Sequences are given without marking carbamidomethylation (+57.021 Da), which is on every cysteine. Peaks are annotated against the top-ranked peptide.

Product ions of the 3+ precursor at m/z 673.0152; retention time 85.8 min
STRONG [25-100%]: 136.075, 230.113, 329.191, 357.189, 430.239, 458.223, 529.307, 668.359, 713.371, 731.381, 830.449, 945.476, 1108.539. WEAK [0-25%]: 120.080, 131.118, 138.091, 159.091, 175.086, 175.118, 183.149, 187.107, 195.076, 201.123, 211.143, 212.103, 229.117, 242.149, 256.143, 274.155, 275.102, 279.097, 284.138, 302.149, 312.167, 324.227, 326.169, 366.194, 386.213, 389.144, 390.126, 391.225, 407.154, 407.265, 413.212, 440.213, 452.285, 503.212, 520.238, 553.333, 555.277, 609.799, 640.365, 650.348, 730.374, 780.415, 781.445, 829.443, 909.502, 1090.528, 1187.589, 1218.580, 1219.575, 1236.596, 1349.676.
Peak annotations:
  175.118 y1 +R
  329.191 y3 +PG
  430.239 y4 +T
  529.307 y5 +V
  731.381 y6 +W(+15.99)
  366.194 y6++
  830.449 y7 +V
  945.476 y8 +D
  1108.539 y9 +Y
  1236.596 y10 +Q
  1349.676 y11 +L
  780.415 y13++ +PI
  230.113 b2 +TQ
  458.223 b4 +VE
  555.277 b5 +P
  668.359 b6 +I
  781.445 b7 +L
  909.502 b8 +Q
  1187.589 b10 +YD
  312.167 y3-NH3
  413.212 y4-NH3
  713.371 y6-H2O
  357.189 y6-H2O++
  1090.528 y9-H2O
  1218.580 y10-H2O
  1219.575 y10-NH3
  609.799 y10-H2O++
  212.103 b2-H2O
  440.213 b4-H2O
  650.348 b6-H2O
  640.365 a6
  183.149 internal-PI-CO
  201.123 internal-VT
  211.143 internal-PI
  229.117 internal-VE
  242.149 internal-LQ
  274.155 internal-VW(+15.99)-CO
  279.097 internal-YD
  302.149 internal-VW(+15.99)
  324.227 internal-PIL
  326.169 internal-VEP
  407.154 internal-QYD
  452.285 internal-PILQ
  520.238 internal-LQYD
  730.374 internal-PILQYD
  136.075 immonium Y
  159.091 immonium W
Best hit: TQVEPILQYDVW(+15.99)VTPGR
Assignment confidence: high
Elemental formula: C92H141N23O28; Calculated monoisotopic mass: 2016.0316 Da; Explained intensity: 89%; Backbone bonds with an ion: 13 of 16; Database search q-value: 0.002; Source protein: Uncharacterized protein (NVIE_028080, A0A060HKP0); Position in protein: 176-192; Species: Nitrososphaera viennensis; Order not fixed by the main ion series: T1-Q2, V3-E4, P15-G16

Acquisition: The sample originates from Nitrososphaera viennensis EN76. Sample details: strain: EN76; material: membrane protein complex (ammonia monooxygenase band); treatment: DSSO cross-linking; medium: freshwater medium with ammonium chloride and pyruvate, continuous culture; extract: DDM membrane extract, BN-PAGE band 7. The digestion used trypsin. Tandem mass spectra were obtained on Q Exactive HF by means of HCD fragmentation.